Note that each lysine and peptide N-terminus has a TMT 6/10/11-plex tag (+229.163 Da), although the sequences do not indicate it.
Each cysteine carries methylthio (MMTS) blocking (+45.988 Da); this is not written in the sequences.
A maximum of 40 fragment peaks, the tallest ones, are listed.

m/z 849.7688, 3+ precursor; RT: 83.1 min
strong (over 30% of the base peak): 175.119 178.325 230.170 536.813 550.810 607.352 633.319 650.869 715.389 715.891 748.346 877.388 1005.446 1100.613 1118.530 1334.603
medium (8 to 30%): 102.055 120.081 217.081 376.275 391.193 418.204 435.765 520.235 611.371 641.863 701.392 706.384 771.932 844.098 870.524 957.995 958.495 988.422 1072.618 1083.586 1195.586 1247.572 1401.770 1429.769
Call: IRELETQ[+0.9840]ISELQEDLESER, very strong
Modified residues: deamidation on Q7
Elemental formula: C104[13C]4H180N27[15N]O42
Calculated monoisotopic mass: 2546.2914 Da
Precursor mass error: -2.7 ppm
Matched intensity: 88%
Bonds covered: 12 of 18
Organism: Mus musculus
Precursor neutral mass: 2546.285 Da
Ions assigned: 102.06 = Imm-E, 175.12 = y1, 217.08 = internal SE, 230.17 = tag ion, 391.19 = y3, 435.77 = b5++, 520.24 = y4, 550.81 = b7++, 607.35 = b8++, 611.37 = b3-NH3, 633.32 = y5, 641.86 = b9-H2O++, 650.87 = b9++, 706.38 = b10-H2O++, 715.39 = b10++, 715.89 = b10++ iso1, 748.35 = y6, 771.93 = b11++, 844.10 = precursor-NH3+++, 870.52 = b5, 877.39 = y7, 958.00 = b14++, 958.50 = b14++ iso1, 988.42 = y8-NH3, 1005.45 = y8, 1072.62 = a7, 1083.59 = b7-NH3, 1100.61 = b7, 1118.53 = y9, 1247.57 = y10, 1334.60 = y11, 1401.77 = a10, 1429.77 = b10

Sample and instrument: Sample organism: Mus musculus. Recorded for this sample: strain: C57BL/6J; material: quadriceps muscle; extract: TiO2 phosphopeptide enrichment (acetyl-lysine flow-through); sex: female; mixed groups: young, aged, aged + Corylin, pooled reference. The digestion used trypsin. Run on Orbitrap Fusion Lumos.